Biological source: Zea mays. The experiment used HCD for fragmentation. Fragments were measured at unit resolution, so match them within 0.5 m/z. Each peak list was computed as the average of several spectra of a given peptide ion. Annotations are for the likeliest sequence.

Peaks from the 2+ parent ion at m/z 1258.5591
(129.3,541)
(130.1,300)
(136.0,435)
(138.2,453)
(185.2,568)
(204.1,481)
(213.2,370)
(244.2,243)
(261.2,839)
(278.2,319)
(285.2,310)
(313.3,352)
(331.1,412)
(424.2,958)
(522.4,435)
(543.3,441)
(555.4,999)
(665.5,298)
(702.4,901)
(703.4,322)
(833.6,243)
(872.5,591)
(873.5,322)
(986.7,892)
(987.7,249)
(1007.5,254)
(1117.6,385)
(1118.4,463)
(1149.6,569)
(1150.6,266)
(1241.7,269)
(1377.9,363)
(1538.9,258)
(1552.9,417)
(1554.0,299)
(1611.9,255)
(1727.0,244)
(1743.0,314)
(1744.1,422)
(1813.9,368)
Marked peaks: 261.2 -> y2; 424.2 -> y3; 555.4 -> y4; 702.4 -> y5; 872.5 -> y7; 986.7 -> y8; 1149.6 -> y9; 1377.9 -> y11; 1611.9 -> y13; 1727.0 -> y14; 1813.9 -> y15; 213.2 -> b2; 543.3 -> b5; 129.3 -> y1-H2O; 244.2 -> y2-NH3; 185.2 -> a2; 136.0 -> imm. Y; 873.5 -> y7 13C; 1150.6 -> y9 13C
Proposed peptide: LVDNTC(+57.02)SDSFDLYNGLFMYNK, firm, 99%
Formula: C111H162N26O37S2; Calculated monoisotopic mass: 2515.1036 Da; Share of listed intensity explained: 58%; Cleavages seen: 13 of 20; Order not shown by the fragments: L1-V2, D3-T5, S9-F10, D11-L12, G15-L16, N20-K21